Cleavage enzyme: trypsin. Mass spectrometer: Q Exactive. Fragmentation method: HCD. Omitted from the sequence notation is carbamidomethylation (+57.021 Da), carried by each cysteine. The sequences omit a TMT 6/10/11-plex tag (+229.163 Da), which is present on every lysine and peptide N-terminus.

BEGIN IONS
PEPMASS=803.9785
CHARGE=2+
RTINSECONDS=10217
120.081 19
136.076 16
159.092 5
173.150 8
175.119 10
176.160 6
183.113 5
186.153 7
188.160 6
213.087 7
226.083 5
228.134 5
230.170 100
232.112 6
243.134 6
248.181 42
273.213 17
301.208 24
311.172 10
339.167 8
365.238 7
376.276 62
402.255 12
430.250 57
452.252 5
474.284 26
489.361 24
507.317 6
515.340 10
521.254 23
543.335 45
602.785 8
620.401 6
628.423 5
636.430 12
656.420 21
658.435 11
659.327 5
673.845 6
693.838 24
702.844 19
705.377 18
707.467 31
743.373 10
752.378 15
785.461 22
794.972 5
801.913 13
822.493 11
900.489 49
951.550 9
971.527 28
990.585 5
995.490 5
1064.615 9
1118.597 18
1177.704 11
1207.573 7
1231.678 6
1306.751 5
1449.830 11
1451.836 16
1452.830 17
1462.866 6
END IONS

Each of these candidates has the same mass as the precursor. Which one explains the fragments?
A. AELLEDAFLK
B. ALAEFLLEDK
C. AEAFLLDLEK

Answer A: AELLEDAFLK. b and y ions matched in the spectrum: 17 for A, 4 for B and 6 for C.

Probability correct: 0.99
Fragment matches: 120.08: immonium F, 230.17: tag ion, 243.13: internal EL, 273.21: a1, 301.21: b1, 376.28: y1, 402.26: a2, 430.25: b2, 489.36: y2, 515.34: a3, 543.34: b3, 628.42: a4, 636.43: y3, 656.42: b4, 707.47: y4, 785.46: b5, 794.97: precursor-H2O^2, 822.49: y5, 900.49: b6, 971.53: b7, 1064.62: y7, 1118.60: b8, 1177.70: y8, 1231.68: b9, 1306.75: y9